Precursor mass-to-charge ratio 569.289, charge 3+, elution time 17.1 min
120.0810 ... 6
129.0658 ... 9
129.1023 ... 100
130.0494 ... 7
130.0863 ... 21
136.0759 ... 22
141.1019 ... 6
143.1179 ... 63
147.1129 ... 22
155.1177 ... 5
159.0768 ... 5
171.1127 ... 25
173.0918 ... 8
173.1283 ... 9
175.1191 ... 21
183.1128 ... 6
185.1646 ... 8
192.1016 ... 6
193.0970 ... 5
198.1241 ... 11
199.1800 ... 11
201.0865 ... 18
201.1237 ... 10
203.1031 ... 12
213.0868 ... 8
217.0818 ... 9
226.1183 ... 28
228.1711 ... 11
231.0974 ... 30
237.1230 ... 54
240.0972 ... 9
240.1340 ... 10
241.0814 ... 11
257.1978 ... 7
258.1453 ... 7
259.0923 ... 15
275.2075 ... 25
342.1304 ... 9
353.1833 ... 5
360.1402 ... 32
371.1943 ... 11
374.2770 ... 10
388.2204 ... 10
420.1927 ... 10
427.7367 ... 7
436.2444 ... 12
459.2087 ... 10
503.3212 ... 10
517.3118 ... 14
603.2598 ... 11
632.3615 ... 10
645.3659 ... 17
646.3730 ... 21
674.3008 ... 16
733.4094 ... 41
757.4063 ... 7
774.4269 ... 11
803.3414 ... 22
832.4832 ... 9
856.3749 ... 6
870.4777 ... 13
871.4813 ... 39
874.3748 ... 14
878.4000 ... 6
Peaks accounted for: {"y1-H2O": 129.1023, "y1-NH3": 130.0863, "y1": 147.1129, "b3++": 173.0918, "b2-H2O": 240.1340, "y2-H2O": 257.1978, "b2": 258.1453, "y2": 275.2075, "internal TEE-H2O": 342.1304, "internal TEE": 360.1402, "internal AEAV": 371.1943, "y3": 374.2770, "internal VTEE": 459.2087, "y4": 503.3212, "b5": 603.2598, "y5": 632.3615, "b6": 674.3008, "y6": 733.4094, "b7": 803.3414, "y7": 832.4832, "b8-H2O": 856.3749, "b8": 874.3748}
Assignment: KESEEAEAVTEEVKK
Estimated confidence: very high, 99%
Mods: none
Matched intensity: 40%
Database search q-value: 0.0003
Stretches of unproven order: K1-E2

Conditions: Protease for the digest: trypsin. Frag. method: HCD.